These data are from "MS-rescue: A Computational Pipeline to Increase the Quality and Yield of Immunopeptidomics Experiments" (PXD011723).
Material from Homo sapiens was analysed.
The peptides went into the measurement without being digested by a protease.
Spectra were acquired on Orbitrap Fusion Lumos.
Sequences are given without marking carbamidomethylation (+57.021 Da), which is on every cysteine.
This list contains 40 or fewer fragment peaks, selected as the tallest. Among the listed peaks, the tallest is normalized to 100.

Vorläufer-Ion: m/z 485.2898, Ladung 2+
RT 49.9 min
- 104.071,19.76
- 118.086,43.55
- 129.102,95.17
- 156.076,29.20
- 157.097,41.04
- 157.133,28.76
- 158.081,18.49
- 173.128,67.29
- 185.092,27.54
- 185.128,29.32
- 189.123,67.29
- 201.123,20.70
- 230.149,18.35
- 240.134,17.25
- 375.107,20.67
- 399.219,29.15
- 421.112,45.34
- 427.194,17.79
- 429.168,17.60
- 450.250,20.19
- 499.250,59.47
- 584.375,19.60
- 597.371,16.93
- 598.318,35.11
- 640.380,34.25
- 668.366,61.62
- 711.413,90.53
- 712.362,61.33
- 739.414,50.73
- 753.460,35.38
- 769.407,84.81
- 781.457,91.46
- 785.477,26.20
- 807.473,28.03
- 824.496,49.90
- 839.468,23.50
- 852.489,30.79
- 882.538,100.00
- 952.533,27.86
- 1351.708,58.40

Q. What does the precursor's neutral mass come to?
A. Multiplying (m/z − 1.00728) by 2 gives a neutral mass of 968.565 Da.

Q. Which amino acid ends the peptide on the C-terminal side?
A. Valine [V].

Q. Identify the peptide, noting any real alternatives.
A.
1) SPNQKLLAV: secure

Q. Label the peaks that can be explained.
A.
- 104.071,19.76 [none]
- 118.086,43.55 [y1]
- 129.102,95.17 [none]
- 156.076,29.20 [none]
- 157.097,41.04 [a2]
- 157.133,28.76 [none]
- 158.081,18.49 [none]
- 173.128,67.29 [none]
- 185.092,27.54 [b2]
- 185.128,29.32 [none]
- 189.123,67.29 [y2]
- 201.123,20.70 [none]
- 230.149,18.35 [none]
- 240.134,17.25 [none]
- 375.107,20.67 [none]
- 399.219,29.15 [none]
- 421.112,45.34 [none]
- 427.194,17.79 [b4]
- 429.168,17.60 [none]
- 450.250,20.19 [none]
- 499.250,59.47 [none]
- 584.375,19.60 [none]
- 597.371,16.93 [none]
- 598.318,35.11 [none]
- 640.380,34.25 [a6]
- 668.366,61.62 [b6]
- 711.413,90.53 [none]
- 712.362,61.33 [none]
- 739.414,50.73 [none]
- 753.460,35.38 [a7]
- 769.407,84.81 [none]
- 781.457,91.46 [b7]
- 785.477,26.20 [none]
- 807.473,28.03 [none]
- 824.496,49.90 [a8]
- 839.468,23.50 [none]
- 852.489,30.79 [b8]
- 882.538,100.00 [y8]
- 952.533,27.86 [none]
- 1351.708,58.40 [none]

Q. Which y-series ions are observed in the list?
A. y1, y2 and y8.